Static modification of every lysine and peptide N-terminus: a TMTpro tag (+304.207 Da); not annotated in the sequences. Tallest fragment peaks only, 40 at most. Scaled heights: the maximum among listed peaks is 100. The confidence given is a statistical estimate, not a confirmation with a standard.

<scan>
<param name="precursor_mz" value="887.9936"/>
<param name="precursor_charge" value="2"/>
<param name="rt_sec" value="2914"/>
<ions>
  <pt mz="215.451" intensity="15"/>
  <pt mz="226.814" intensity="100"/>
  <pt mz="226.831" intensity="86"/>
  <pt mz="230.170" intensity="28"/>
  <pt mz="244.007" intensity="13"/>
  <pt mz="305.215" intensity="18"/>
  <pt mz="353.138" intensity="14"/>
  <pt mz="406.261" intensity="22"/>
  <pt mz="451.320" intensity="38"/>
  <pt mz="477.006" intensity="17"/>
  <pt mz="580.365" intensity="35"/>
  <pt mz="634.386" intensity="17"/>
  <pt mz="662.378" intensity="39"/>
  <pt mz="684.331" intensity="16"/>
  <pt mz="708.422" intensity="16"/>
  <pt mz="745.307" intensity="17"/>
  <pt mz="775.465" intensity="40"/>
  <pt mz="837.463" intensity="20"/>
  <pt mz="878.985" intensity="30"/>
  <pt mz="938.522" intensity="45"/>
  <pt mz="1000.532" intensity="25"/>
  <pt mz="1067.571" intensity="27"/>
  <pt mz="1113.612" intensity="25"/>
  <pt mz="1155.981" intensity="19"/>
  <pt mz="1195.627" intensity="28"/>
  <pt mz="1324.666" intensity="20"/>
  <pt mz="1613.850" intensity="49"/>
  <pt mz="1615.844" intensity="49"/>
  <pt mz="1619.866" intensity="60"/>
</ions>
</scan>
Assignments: 305.22 whole tag | 406.26 b1 | 451.32 y1 | 580.37 y2 | 634.39 a3 | 662.38 b3 | 708.42 y3 | 775.47 b4 | 837.46 y4 | 878.99 precursor-H2O++ | 938.52 b5 | 1000.53 y5 | 1067.57 b6 | 1113.61 y6 | 1195.63 b7 | 1324.67 b8
Hits:
- TQQLYEQEK (99%)
Modifications: only the fixed ones
Formula: C66[13C]14H129N15[15N]4O25
Theoretical neutral mass: 1773.9758 Da
Mass error: -1.8 ppm
Intensity explained: 48%
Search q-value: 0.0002
Taxon: Bdellovibrio bacteriovorus
Measured neutral mass: 1773.973 Da
Stretches of unproven order: none

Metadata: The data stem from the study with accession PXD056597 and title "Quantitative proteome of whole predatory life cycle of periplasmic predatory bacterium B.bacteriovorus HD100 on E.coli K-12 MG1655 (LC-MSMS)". Source organism: Bdellovibrio bacteriovorus HD100. Proteins were digested with trypsin. The instrument was Orbitrap Fusion Lumos.